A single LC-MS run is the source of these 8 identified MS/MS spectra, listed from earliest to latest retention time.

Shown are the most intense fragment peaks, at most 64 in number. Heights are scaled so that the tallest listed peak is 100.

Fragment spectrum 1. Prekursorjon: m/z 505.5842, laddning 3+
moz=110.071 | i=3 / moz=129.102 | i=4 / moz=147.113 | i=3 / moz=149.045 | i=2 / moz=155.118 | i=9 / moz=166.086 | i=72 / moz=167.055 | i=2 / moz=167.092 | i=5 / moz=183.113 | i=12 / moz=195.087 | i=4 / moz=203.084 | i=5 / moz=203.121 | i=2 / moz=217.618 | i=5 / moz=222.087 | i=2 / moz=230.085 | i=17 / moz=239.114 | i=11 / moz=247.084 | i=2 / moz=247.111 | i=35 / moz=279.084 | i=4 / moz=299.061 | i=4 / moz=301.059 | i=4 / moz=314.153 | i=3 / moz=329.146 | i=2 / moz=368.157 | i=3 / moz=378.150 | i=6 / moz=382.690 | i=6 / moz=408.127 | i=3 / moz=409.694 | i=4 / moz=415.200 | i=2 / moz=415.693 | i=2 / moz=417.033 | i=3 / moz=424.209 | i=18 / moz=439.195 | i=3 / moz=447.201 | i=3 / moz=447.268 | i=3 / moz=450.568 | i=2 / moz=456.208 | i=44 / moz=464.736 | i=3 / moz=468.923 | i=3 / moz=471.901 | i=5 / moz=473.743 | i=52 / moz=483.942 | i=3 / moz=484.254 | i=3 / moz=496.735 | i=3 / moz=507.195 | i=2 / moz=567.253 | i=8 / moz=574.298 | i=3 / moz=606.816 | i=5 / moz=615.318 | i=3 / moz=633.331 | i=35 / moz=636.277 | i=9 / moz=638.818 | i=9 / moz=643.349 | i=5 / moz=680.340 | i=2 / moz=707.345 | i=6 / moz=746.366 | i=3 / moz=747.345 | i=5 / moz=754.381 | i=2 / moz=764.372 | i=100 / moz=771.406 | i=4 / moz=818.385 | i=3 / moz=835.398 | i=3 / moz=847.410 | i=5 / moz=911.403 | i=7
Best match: THEAQIQEM[Oxidation]RQK
Conf.: probable
Other contenders: nothing close
Explained intensity: 14% | Organism: Mus musculus | Order not shown by the fragments: E8-Q11
Peaks accounted for: H immonium = 110.071, y1-H2O = 129.102, y1 = 147.113, b2 = 239.114, b3 = 368.157, y6-NH3++ = 409.694, b4 = 439.195, y11+++ = 471.901, precursor-CH4SO+++ = 484.254, b5 = 567.253, y9++ = 574.298, y10-CH4SO++ = 606.816, y10++ = 638.818, y5-CH4SO = 643.349, b6 = 680.340, y5 = 707.345, y6-CH4SO = 771.406, y6-NH3 = 818.385, y6 = 835.398
Likely interfering peptide: VM[Oxidation]MEGGRSK, charge 2, m/z 505.74; its peaks: b2 = 247.111, b3 = 378.150, y4 = 447.268, b4 = 507.195, y6 = 633.331, y7 = 764.372, y8 = 911.403

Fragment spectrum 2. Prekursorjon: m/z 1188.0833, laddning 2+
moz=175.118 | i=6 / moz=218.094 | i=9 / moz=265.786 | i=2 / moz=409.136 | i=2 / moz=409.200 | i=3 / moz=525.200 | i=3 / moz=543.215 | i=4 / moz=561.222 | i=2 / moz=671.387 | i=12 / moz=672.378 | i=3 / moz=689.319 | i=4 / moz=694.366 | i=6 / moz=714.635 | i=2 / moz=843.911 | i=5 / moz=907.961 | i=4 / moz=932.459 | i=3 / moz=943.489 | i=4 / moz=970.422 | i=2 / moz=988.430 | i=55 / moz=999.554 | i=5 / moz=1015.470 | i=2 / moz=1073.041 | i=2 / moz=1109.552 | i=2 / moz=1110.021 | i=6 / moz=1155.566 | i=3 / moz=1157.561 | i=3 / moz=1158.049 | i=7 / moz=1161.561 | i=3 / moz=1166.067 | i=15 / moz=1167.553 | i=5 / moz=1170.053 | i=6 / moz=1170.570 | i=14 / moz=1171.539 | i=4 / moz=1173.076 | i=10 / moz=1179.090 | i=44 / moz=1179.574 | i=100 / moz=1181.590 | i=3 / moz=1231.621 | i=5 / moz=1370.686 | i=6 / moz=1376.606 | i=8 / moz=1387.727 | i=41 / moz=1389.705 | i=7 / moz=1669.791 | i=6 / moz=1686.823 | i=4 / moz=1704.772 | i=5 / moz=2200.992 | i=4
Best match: GSSGGSGAKPSDTASEATRPATLNR
Conf.: probable
Other contenders: nothing close
Explained intensity: 72% | Organism: Mus musculus | Order not shown by the fragments: G1-G7, P10-D12, T13-E16, A17-R19, P20-N24
Peaks accounted for: y1 = 175.118, b8-H2O = 543.215, b8 = 561.222, y6 = 671.387, b9 = 689.319, y13++ = 694.366, y16++ = 843.911, y17++ = 907.961, y18++ = 943.489, b12-H2O = 970.422, b12 = 988.430, y9 = 999.554, precursor-H2O++ = 1179.090, precursor-NH3++ = 1179.574, y13-NH3 = 1370.686, b16 = 1376.606, y13 = 1387.727, y16-NH3 = 1669.791, y16 = 1686.823, b19 = 1704.772

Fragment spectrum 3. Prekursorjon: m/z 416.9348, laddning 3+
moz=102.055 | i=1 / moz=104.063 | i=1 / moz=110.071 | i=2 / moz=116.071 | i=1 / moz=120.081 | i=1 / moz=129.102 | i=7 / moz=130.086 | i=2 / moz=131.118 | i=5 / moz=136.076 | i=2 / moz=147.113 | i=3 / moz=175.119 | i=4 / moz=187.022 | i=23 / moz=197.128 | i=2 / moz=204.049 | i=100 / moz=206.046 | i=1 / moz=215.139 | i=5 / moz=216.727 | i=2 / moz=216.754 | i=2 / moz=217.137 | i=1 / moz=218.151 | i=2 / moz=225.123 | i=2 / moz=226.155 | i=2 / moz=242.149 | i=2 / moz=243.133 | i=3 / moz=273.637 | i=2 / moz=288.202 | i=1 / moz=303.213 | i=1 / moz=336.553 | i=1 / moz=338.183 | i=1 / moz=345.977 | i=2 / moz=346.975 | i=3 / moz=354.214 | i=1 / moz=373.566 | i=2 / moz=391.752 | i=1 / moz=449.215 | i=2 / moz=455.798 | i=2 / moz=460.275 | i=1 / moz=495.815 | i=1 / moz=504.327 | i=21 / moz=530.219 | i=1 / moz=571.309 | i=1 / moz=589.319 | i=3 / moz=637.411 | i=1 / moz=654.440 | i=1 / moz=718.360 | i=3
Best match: LQPKQPLRLR
Conf.: secure
Other contenders: nothing close
Explained intensity: 17% | Organism: Mus musculus | Order not shown by the fragments: L1-Q2, P6-R8
Peaks accounted for: y1 = 175.119, b2-NH3 = 225.123, b2 = 242.149, y2 = 288.202, y8+++ = 336.553, y6++ = 391.752, y7++ = 455.798, y8-NH3++ = 495.815, y8++ = 504.327, y5-NH3 = 637.411, y5 = 654.440

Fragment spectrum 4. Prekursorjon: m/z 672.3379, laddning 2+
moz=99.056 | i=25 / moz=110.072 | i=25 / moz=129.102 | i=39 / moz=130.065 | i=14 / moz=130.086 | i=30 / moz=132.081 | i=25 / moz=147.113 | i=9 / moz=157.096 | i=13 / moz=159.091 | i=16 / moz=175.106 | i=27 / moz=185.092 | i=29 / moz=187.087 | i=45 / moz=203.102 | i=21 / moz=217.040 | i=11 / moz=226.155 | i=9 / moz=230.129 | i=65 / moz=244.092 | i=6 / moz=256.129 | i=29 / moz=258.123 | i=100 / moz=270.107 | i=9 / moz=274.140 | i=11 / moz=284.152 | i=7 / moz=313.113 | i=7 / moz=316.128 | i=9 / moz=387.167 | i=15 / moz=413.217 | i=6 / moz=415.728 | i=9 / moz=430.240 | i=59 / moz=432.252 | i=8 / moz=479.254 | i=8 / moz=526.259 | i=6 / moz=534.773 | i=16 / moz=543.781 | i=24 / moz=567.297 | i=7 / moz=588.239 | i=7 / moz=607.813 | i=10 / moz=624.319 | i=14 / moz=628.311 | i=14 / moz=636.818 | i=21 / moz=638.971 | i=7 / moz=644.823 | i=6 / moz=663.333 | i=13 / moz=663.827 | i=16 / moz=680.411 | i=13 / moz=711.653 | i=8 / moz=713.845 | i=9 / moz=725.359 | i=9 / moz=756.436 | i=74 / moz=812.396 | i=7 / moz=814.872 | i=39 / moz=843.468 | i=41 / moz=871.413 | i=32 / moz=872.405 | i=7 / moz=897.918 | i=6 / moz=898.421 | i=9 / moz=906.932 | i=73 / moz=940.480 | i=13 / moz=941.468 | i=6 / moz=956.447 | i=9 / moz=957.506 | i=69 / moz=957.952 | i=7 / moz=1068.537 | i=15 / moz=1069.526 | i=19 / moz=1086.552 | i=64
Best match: AWENSPNLREK
Conf.: secure
Other contenders: nothing close
Explained intensity: 52% | Organism: Mus musculus | Order not shown by the fragments: P6-L8, R9-E10
Peaks accounted for: y1-H2O = 129.102, y1-NH3 = 130.086, y1 = 147.113, int. SP-CO = 157.096, W immonium = 159.091, int. SP = 185.092, a2 = 230.129, int. EN = 244.092, b2 = 258.123, int. WE = 316.128, b3 = 387.167, y3 = 432.252, y8++ = 479.254, y9++ = 543.781, b5 = 588.239, y10-NH3++ = 628.311, y10++ = 636.818, precursor-H2O++ = 663.333, precursor-NH3++ = 663.827, y6 = 756.436, y7 = 843.468, y8-NH3 = 940.480, y8 = 957.506, y9-NH3 = 1069.526, y9 = 1086.552

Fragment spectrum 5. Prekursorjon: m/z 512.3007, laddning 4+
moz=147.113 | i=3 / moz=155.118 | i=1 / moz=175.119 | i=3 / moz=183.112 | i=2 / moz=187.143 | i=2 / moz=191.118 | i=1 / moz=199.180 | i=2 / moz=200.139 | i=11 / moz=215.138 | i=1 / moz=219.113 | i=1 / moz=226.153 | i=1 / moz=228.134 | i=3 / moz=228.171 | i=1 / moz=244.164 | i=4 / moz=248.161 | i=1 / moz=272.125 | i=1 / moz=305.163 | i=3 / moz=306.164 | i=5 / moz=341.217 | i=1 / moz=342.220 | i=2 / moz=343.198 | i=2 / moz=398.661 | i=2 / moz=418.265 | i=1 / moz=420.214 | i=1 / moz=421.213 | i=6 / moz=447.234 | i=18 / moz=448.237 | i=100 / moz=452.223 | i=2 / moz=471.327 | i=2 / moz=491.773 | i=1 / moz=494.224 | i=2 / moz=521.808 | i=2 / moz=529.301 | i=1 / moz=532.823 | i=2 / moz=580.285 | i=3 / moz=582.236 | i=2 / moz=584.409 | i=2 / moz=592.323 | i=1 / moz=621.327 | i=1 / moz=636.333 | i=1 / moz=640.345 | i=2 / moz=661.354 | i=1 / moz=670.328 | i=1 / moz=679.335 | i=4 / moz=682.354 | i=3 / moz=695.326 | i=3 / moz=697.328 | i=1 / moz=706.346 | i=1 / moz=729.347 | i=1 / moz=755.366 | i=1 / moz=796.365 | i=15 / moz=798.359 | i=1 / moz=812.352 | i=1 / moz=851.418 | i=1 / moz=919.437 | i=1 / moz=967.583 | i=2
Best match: VKDPPKGM[Oxidation]IPPGTQLVKPK
Conf.: probable
Other contenders: nothing close
Explained intensity: 8% | Organism: Mus musculus | Order not shown by the fragments: V1-K2, P4-I9, P11-Q14, V16-K17
Peaks accounted for: y1 = 147.113, y2-H2O = 226.153, b2 = 228.171, y2 = 244.164, b3 = 343.198, y4 = 471.327, b9++ = 491.773, y10++ = 532.823, y5 = 584.409, y9 = 967.583
Likely interfering peptide: HQSVQLPREGQEDQGLTK, charge 4, m/z 513.26; its peaks: y2 = 248.161, y4 = 418.265, b4 = 452.223, b5 = 580.285, y6 = 661.354

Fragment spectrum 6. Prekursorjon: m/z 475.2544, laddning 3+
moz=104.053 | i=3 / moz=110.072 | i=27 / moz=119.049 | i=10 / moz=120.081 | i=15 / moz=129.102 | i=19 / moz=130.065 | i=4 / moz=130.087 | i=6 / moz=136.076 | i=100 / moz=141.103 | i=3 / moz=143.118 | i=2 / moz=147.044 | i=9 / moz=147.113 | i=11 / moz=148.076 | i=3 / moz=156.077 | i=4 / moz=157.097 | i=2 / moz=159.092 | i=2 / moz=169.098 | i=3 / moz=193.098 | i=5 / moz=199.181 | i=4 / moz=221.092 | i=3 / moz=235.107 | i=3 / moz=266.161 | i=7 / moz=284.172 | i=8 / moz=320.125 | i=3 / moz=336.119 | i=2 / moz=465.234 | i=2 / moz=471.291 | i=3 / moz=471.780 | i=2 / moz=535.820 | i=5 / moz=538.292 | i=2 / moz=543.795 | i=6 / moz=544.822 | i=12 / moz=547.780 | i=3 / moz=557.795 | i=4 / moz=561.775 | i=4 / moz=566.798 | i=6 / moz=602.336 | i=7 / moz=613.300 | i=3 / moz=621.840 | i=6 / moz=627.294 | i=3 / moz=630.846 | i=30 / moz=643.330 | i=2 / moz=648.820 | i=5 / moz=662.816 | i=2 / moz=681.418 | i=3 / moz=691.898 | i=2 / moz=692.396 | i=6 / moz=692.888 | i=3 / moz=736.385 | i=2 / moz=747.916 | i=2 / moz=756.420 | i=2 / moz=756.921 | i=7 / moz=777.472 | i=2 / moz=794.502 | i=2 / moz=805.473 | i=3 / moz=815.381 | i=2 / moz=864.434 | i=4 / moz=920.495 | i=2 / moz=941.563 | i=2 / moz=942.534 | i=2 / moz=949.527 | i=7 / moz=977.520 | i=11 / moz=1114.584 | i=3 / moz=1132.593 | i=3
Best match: YGDFFIRQIHK
Conf.: secure
Other contenders: nothing close
Explained intensity: 63% | Organism: Mus musculus | Order not shown by the fragments: R7-I9
Peaks accounted for: H immonium = 110.072, F immonium = 120.081, y1-H2O = 129.102, y1-NH3 = 130.087, Y immonium = 136.076, y1 = 147.113, a2 = 193.098, b2 = 221.092, y2-H2O = 266.161, y2 = 284.172, int. GDF = 320.125, b3 = 336.119, y7++ = 471.291, y8++ = 544.822, y9++ = 602.336, y10-H2O++ = 621.840, y10++ = 630.846, y5 = 681.418, y6-NH3 = 777.472, y6 = 794.502, y7 = 941.563

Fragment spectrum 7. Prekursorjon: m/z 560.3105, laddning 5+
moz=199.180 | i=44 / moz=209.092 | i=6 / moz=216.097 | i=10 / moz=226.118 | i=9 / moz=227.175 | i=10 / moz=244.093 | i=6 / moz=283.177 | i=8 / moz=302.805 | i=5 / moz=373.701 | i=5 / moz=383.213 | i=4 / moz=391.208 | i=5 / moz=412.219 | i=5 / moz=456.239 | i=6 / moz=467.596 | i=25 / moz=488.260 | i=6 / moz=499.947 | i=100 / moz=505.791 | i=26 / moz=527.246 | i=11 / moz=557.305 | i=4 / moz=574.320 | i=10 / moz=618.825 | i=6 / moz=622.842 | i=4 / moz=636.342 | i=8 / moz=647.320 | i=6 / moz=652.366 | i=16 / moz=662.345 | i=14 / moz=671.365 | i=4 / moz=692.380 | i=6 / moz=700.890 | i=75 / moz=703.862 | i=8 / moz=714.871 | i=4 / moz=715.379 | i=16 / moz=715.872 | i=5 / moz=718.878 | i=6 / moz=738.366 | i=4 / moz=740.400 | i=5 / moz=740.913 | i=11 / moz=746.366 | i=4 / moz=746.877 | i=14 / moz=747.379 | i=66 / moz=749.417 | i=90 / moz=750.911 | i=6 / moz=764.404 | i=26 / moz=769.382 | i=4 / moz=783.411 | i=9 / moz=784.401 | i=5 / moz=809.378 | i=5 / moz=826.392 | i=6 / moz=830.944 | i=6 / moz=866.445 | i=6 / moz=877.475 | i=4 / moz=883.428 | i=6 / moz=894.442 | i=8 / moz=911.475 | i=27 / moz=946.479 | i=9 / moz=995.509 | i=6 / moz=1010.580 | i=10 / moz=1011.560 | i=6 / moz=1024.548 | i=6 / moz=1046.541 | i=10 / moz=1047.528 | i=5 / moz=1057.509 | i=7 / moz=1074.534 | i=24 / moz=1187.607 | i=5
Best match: LLQGRPPLDFYPPGVHPSGLVPRER
Conf.: probable
Other contenders: nothing close
Explained intensity: 49% | Organism: Mus musculus | Order not shown by the fragments: Q3-F10, G14-V15, P17-R25
Peaks accounted for: a2 = 199.180, b2 = 227.175, y10+++ = 383.213, int. PGVH = 391.208, y13+++ = 467.596, int. PPGVH = 488.260, y14+++ = 499.947, y9++ = 505.791, y10++ = 574.320, y12++ = 652.366, y13-NH3++ = 692.380, y13++ = 700.890, y14++ = 749.417, y15++ = 830.944, y9 = 1010.580

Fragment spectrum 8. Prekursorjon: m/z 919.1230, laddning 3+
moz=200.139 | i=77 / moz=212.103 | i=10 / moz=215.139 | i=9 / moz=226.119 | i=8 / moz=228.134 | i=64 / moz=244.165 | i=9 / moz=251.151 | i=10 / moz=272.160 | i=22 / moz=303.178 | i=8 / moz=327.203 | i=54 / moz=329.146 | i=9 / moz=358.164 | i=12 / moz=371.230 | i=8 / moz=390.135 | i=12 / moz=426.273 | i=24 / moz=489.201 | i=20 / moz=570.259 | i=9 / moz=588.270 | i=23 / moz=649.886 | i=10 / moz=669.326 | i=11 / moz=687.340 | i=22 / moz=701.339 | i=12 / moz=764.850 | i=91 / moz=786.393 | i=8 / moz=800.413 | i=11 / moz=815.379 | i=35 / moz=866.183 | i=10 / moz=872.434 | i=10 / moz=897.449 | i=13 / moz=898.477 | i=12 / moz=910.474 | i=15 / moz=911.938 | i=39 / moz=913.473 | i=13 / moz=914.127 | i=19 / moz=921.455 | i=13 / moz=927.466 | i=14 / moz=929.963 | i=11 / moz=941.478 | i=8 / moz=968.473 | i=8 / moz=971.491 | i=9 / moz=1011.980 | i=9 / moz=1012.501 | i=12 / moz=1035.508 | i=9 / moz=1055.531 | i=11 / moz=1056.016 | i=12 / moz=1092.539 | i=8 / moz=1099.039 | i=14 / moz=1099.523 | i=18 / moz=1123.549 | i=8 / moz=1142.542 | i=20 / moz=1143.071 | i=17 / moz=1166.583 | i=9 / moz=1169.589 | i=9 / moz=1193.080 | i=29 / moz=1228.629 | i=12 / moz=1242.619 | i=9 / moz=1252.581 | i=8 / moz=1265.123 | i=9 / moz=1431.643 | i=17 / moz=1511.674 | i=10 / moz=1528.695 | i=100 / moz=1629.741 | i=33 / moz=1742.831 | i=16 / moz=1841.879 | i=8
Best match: SALVTSSSSLPSFPSTLSWSRDESAR
Conf.: probable
Other contenders: nothing close
Explained intensity: 15% | Organism: Mus musculus | Order not shown by the fragments: S1-L3, P11-R26
Peaks accounted for: a3 = 244.165, b3 = 272.160, b4 = 371.230, y16++ = 911.938, y17++ = 968.473, y18++ = 1011.980, y19++ = 1055.531, y20++ = 1099.039, y21++ = 1142.542, y22++ = 1193.080, y23++ = 1242.619

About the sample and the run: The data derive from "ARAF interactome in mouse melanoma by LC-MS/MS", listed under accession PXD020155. The biological material was derived from Mus musculus. Sample details: strain: NRAS-mutated mouse melanoma cells; material: cultured melanoma cells; medium: HAM F-12 with 10% fetal bovine serum; extract: anti-ARAF immunoprecipitation, on-bead tryptic digest. enzyme=trypsin. Acquisition: HCD on Q Exactive HF-X.